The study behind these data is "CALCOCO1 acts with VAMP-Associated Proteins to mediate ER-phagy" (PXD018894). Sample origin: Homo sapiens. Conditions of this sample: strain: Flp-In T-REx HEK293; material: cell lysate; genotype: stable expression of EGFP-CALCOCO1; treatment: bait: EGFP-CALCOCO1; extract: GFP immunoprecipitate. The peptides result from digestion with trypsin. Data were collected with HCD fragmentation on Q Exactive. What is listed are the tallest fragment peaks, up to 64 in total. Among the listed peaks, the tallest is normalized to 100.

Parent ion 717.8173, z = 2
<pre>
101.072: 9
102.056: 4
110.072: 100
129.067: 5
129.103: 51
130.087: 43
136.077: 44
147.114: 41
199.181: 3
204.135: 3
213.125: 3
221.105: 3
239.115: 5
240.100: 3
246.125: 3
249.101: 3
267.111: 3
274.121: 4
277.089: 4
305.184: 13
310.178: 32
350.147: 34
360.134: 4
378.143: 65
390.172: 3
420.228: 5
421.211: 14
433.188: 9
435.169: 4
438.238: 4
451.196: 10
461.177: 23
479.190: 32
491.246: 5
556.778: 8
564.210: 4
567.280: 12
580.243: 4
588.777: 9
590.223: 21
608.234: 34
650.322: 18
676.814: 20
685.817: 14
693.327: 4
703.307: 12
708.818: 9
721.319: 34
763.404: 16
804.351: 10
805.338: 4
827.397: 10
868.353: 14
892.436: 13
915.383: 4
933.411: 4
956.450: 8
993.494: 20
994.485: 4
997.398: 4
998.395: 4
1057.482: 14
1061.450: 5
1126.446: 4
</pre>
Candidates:
1) [Gln->pyro-Glu]-QEHTELM[Oxidation]EQYK: 99%
Formula: C61H91N15O23S
Monoisotopic mass: 1433.6133 Da
Error: +4.7 ppm
Matched intensity: 87%
Bonds covered: 8 of 10
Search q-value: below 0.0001
Source protein: Calcium-binding and coiled-coil domain-containing protein 1 (CALCOCO1, Q9P1Z2)
Species: Homo sapiens
Stretches of unproven order: Q1-H3
Identified fragments: {"imm. Q": 101.072, "imm. E": 102.056, "imm. H": 110.072, "y1-H2O": 129.103, "y1-NH3": 130.087, "imm. Y": 136.077, "y1": 147.114, "int HT-H2O": 221.105, "int HT": 239.115, "int EH-H2O": 249.101, "int EH": 267.111, "int M[Oxidation]E": 277.089, "y2": 310.178, "a3": 350.147, "b3-H2O": 360.134, "b3": 378.143, "int ELM[Oxidation]": 390.172, "y3-H2O": 420.228, "y3-NH3": 421.211, "y3": 438.238, "a4": 451.196, "b4-H2O": 461.177, "b4": 479.190, "y4": 567.280, "a5": 580.243, "y9-H2O^2": 588.777, "b5-H2O": 590.223, "b5": 608.234, "y5-CH4SO": 650.322, "precursor-CH4SO^2": 685.817, "a6": 693.327, "b6-H2O": 703.307, "precursor-H2O^2": 708.818, "b6": 721.319, "y6-CH4SO": 763.404, "b7-CH4SO": 804.351, "y6": 827.397, "b7": 868.353, "y7": 956.450, "y8-CH4SO": 993.494, "b8": 997.398, "b8 isotope": 998.395, "y8": 1057.482}